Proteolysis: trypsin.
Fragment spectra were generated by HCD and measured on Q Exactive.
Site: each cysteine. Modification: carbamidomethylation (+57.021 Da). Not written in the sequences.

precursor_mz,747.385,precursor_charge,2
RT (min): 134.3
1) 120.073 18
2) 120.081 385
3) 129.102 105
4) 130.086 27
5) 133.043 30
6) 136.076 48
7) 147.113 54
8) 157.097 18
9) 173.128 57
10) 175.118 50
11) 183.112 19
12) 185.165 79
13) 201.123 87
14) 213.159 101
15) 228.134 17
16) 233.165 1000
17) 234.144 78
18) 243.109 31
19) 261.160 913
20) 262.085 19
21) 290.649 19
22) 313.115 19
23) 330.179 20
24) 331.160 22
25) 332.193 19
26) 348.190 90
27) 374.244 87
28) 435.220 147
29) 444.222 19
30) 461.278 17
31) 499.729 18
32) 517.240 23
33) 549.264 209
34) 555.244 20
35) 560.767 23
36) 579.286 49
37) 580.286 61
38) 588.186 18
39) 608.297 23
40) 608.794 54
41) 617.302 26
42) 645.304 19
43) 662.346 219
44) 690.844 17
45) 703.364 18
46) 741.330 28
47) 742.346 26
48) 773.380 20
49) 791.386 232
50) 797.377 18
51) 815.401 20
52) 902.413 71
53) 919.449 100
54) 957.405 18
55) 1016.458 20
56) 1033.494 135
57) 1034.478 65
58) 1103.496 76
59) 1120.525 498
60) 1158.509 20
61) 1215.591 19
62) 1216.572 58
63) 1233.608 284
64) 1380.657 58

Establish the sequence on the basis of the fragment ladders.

Since the precursor at m/z 747.385 has charge 2+, its neutral mass is 1492.755 Da.

y series, C-terminal residue first, counted from water plus a proton (19.018):
y1 147.113: +128.095 = K
y2 234.144: +87.031 = S
y3 348.190: +114.046 = N
y4 435.220: +87.030 = S
y5 549.264: +114.044 = N
y6 662.346: +113.082 = L/I
y7 791.386: +129.040 = E
y8 919.449: +128.063 = Q
y9 1033.494: +114.045 = N
y10 1120.525: +87.031 = S
y11 1233.608: +113.083 = L/I
y12 1380.657: +147.049 = F
Subtracting the last y ion from MH+: 113.11 = L/I

Beginning at a proton (1.007), read the b ions from the N-terminus:
b2 261.160: +260.153 = a gap consistent with F + L/I
b3 374.244: +113.084 = L/I
b4 461.278: +87.034 = S
b6 703.364: +242.086 = a gap consistent with N + Q

IFLSNQELNSNSK is the matched peptide, and its calculated mass is 1492.752 Da. The steps do not tell L from I, so the letters chosen there are not shown by the ladders.

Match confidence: 0.99
Assignments: 233.165 is a2; 261.160 is b2; 1120.525 is y10; 120.081 is immonium F; 1233.608 is y11; 791.386 is y7; 662.346 is y6; 549.264 is y5; 435.220 is y4; 1033.494 is y9; 129.102 is y1-H2O; 919.449 is y8; 348.190 is y3; 374.244 is b3; 201.123 is internal LS; 234.144 is y2; 1103.496 is y10-NH3; 902.413 is y8-NH3; 1216.572 is y11-NH3; 1380.657 is y12; 173.128 is internal LS-CO; 608.794 is y11-NH3^2; 147.113 is y1; 243.109 is internal NQ; 130.086 is y1-NH3; 617.302 is y11^2; 517.240 is y9^2; 560.767 is y10^2; 608.297 is y11-H2O^2; 331.160 is y3-NH3; 330.179 is y3-H2O; 815.401 is b7-NH3; 1016.458 is y9-NH3; 773.380 is y7-H2O; 183.112 is internal LS-H2O; 1215.591 is y11-H2O; 703.364 is b6; 690.844 is y12^2; 461.278 is b4; 228.134 is internal LN